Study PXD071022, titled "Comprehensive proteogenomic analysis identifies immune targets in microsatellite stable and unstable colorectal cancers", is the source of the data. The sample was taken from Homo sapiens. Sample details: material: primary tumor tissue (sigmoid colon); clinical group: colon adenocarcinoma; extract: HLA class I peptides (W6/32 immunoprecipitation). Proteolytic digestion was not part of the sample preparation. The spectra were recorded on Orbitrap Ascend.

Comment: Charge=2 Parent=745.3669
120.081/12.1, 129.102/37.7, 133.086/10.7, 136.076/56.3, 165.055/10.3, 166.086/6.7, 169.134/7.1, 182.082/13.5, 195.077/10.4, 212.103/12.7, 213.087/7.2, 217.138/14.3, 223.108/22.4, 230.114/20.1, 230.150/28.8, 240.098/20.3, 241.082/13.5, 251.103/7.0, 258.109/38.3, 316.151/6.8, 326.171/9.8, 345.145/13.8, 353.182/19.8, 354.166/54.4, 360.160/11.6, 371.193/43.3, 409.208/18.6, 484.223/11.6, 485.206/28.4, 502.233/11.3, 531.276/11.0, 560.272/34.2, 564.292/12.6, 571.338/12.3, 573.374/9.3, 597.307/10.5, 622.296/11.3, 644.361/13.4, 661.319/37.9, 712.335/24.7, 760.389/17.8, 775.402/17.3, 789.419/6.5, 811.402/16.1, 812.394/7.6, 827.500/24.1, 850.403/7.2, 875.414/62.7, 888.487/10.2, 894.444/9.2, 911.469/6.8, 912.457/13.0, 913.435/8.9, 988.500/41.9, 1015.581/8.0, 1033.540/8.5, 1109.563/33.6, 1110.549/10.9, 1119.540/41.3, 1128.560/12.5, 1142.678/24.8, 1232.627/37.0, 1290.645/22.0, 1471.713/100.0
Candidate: QELMIDVTKSYY
Assignment confidence: very strong, 99%
Calculated monoisotopic mass: 1488.7170 Da; Share of listed intensity explained: 63%; Cleavages seen: 9 of 11; Organism: Homo sapiens; Observed mass: 1488.719 Da
What each peak is:
- immonium Y, 136.076
- y_1, 182.082
- int SY-CO, 223.108
- a_2, 230.114
- int TK, 230.150
- b_2-H2O, 240.098
- b_2-NH3, 241.082
- int SY, 251.103
- b_2, 258.109
- int DVT, 316.151
- y_2, 345.145
- b_3-H2O, 353.182
- b_3-NH3, 354.166
- int MID, 360.160
- b_3, 371.193
- b_4-H2O, 484.223
- b_4-NH3, 485.206
- b_4, 502.233
- y_4, 560.272
- b_10-H2O++, 564.292
- b_5-H2O, 597.307
- y_5, 661.319
- b_6-H2O, 712.335
- y_6, 760.389
- b_7-H2O, 811.402
- b_7-NH3, 812.394
- y_7, 875.414
- b_8-H2O, 912.457
- b_8-NH3, 913.435
- y_8, 988.500
- y_9, 1119.540
- b_10-NH3, 1128.560
- y_10, 1232.627
- b_11-H2O, 1290.645